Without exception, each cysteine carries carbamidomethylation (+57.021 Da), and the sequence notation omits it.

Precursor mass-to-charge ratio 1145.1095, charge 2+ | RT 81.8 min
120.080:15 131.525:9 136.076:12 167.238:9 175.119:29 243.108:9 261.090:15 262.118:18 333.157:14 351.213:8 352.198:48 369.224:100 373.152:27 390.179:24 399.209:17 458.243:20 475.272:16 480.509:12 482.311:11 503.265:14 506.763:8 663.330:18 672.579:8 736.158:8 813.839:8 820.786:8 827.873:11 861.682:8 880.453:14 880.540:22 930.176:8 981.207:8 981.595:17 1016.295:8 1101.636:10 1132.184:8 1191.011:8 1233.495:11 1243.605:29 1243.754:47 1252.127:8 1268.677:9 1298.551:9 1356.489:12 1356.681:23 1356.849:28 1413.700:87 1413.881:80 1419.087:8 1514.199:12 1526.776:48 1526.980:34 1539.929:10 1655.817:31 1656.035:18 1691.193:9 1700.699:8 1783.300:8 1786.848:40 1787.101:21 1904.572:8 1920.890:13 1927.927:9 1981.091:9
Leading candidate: FNAGIMELGLVYTPVMAIPPR
How sure: 0.90
Runners-up: n/a
Modifications: none; Elemental formula: C106H169N25O27S2; Monoisotopic mass: 2288.2061 Da; Mass error: -0.7 ppm; Explained intensity: 28%; From protein: Dopamine beta-hydroxylase (DBH, P09172); Observed mass: 2288.204 Da; Order not shown by the fragments: F1-N2, M6-A17
Ions assigned:
- imm. F, 120.080
- imm. Y, 136.076
- y1, 175.119
- int NAG, 243.108
- b2, 262.118
- b3, 333.157
- y3-H2O, 351.213
- y3-NH3, 352.198
- y3, 369.224
- b4-NH3, 373.152
- b4, 390.179
- int PVMA, 399.209
- y4, 482.311
- b5, 503.265

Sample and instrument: The sample was taken from Homo sapiens. Recorded for this sample: clinical group: histologically normal; time: adult; material: adrenal gland; extract: SDS-PAGE gel protein fractionation; method: gel fractionation, LTQ Orbitrap Elite; fraction: 10. The digestion used trypsin. Acquired with HCD fragmentation.